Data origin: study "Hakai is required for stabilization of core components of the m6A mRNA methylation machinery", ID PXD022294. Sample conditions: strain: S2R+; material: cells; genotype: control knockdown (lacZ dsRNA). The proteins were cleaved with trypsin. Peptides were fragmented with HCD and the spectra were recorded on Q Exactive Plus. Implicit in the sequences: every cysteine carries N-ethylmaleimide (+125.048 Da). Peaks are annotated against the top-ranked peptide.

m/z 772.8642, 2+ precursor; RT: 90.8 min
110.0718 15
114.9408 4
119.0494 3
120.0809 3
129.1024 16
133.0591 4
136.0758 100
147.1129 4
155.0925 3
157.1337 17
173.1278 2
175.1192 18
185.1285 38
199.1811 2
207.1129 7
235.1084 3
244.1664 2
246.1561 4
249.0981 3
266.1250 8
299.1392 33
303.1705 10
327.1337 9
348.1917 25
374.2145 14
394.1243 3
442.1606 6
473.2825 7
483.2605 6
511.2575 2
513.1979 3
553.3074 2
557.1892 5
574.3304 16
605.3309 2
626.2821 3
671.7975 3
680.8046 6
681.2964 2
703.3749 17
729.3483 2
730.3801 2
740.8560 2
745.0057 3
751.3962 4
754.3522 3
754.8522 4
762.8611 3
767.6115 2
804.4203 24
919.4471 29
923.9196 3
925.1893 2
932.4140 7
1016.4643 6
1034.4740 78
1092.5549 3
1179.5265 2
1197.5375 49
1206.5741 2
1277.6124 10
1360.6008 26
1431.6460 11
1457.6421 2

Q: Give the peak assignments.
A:
mz,ion
175.1192,y1 +R
246.1561,y2 +A
374.2145,y3 +Q
473.2825,y4 +V
574.3304,y5 +T
703.3749,y6 +E
804.4203,y7 +T
919.4471,y8 +D
1034.4740,y9 +D
1197.5375,y10 +Y
1360.6008,y11 +Y
680.8046,y11++
1431.6460,y12 +A
185.1285,b2 +IA
348.1917,b3 +Y
511.2575,b4 +Y
626.2821,b5 +D
1016.4643,y9-H2O
1179.5265,y10-H2O
671.7975,y11-H2O++
157.1337,a2
483.2605,a4
207.1129,int AY-CO
235.1084,int AY
299.1392,int YY-CO
327.1337,int YY
394.1243,int YDD
442.1606,int YYD
513.1979,int AYYD
557.1892,int YYDD
136.0758,immonium Y

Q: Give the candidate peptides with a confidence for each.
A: {"IAYYDDTETVQAR": "very high, 99%"}

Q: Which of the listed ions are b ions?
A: b2, b3, b4 and b5.